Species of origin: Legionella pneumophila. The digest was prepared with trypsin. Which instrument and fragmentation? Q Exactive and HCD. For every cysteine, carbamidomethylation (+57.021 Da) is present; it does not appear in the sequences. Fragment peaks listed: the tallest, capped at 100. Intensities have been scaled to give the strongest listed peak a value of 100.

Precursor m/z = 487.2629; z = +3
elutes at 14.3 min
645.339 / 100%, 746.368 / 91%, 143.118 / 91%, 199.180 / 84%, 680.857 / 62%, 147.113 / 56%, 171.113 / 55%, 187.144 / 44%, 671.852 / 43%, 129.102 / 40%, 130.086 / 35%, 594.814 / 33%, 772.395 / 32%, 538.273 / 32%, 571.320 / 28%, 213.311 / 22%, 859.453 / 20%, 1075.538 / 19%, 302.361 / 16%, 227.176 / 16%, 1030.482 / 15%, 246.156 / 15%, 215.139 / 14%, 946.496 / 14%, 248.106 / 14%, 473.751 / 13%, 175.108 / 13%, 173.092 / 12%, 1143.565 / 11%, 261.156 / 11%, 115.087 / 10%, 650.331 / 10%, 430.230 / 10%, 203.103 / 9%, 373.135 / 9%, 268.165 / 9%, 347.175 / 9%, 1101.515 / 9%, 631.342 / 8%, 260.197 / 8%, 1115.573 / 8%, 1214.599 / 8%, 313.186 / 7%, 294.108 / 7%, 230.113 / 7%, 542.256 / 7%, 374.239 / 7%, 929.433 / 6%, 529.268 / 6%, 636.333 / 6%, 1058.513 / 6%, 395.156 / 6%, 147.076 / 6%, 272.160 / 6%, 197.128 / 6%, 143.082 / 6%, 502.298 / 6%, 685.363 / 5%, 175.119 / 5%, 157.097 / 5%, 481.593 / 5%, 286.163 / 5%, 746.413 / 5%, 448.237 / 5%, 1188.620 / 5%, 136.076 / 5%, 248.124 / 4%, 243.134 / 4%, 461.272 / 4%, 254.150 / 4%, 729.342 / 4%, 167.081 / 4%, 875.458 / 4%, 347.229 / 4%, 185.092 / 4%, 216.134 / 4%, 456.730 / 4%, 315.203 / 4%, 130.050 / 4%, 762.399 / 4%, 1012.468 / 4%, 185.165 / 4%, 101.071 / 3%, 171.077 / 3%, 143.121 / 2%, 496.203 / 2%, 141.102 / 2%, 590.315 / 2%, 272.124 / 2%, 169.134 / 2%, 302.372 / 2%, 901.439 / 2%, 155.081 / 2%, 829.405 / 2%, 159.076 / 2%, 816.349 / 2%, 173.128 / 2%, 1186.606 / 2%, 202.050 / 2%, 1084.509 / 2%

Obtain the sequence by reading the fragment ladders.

The neutral mass is 1458.767 Da for the 3+ precursor at m/z 487.2629.

The y series goes from the C-terminus, and its starting value is water plus a proton (19.018):
y1 147.113: +128.095 = K
y2 260.197: +113.084 = L/I
y3 347.229: +87.032 = S
y4 461.272: +114.043 = N
y5 590.315: +129.043 = E
y6 746.413: +156.098 = R
y7 875.458: +129.045 = E
y8 946.496: +71.038 = A
y9 1075.538: +129.042 = E
y10 1188.620: +113.082 = L/I
The whole peptide (MH+) lies 271.15 above the last y ion, matching an unresolved gap

b series read N-terminus first; origin at a proton (1.007):
b2 171.113: +170.106 = a gap that may be A + V, or G + L/I (this step gives no order)
b3 272.160: +101.047 = T

Result: [170.106 Da]TLEAERENSLK, incomplete where a mass is shown. Any L could be I.

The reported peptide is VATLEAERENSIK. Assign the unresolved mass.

170.106 Da is VA, whose residues add up to 170.106.
Its calculated mass is 1458.768 Da, and the precursor gives 1458.767.

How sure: confident, 99%
Peak labels: y1-H2O = 129.102, y1-NH3 = 130.086, a2 = 143.118, y1 = 147.113, int AT-H2O = 155.081, b2 = 171.113, int AT = 173.092, int TL-CO = 187.144, int TL-H2O = 197.128, int TL = 215.139, int LE = 243.134, b3-H2O = 254.150, y2 = 260.197, b3 = 272.160, y3 = 347.229, y4 = 461.272, y8++ = 473.751, y9-H2O++ = 529.268, y9++ = 538.273, y5 = 590.315, y10++ = 594.814, y11-H2O++ = 636.333, y11++ = 645.339, y12-H2O++ = 671.852, y12++ = 680.857, y6 = 746.413, y7 = 875.458, y8 = 946.496, y9-NH3 = 1058.513, y9 = 1075.538, y10 = 1188.620
Another precursor seems to contribute: IIDEQLNK (2+), giving b2 = 227.176, y2 = 261.156, y3 = 374.239, y4 = 502.298, y5 = 631.342, y6 = 746.368, y7 = 859.453